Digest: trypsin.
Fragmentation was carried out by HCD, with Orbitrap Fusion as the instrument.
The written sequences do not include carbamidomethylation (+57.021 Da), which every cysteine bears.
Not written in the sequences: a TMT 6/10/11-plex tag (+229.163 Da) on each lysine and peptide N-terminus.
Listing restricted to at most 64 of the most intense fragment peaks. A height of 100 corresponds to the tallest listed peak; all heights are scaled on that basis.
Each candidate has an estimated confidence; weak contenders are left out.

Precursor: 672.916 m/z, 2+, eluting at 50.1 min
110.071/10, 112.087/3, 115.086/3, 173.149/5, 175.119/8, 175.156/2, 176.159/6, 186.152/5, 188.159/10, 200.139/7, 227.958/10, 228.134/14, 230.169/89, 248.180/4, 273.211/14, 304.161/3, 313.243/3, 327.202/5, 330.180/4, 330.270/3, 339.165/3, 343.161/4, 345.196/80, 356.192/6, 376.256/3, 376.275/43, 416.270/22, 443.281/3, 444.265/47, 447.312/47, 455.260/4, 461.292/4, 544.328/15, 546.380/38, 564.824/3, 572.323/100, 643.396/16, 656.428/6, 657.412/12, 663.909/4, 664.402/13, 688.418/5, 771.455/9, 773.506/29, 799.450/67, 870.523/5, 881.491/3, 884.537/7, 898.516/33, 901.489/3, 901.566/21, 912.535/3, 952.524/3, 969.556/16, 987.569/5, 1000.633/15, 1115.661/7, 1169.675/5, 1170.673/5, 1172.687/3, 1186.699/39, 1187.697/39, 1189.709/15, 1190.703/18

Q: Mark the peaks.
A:
200.139 → int. VQ-CO
228.134 → int. VQ
230.169 → whole tag
327.202 → int. VQV
345.196 → b1
356.192 → int. QVQ
376.275 → y1
416.270 → a2
444.265 → b2
447.312 → y2
455.260 → int. VQVQ
544.328 → a3
546.380 → y3
572.323 → b3
656.428 → y4-H2O
657.412 → y4-NH3
663.909 → precursor-H2O++
664.402 → precursor-NH3++
771.455 → a5
773.506 → y5
799.450 → b5
870.523 → a6
881.491 → b6-NH3
884.537 → y6-NH3
898.516 → b6
901.566 → y6
952.524 → b7-NH3
969.556 → b7
1000.633 → y7

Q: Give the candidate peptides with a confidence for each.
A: DVQVQVAK (confidence 99%)

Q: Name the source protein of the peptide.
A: Thioredoxin-related transmembrane protein 1 (Dmel\CG5554, A0A0B4LHC9), residues 82 to 89.

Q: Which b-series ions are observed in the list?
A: b1, b2, b3, b5, b6 and b7.

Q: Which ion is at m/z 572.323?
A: What appears at m/z 572.323 is b3, namely the first 3 residues (DVQ), charge 1+.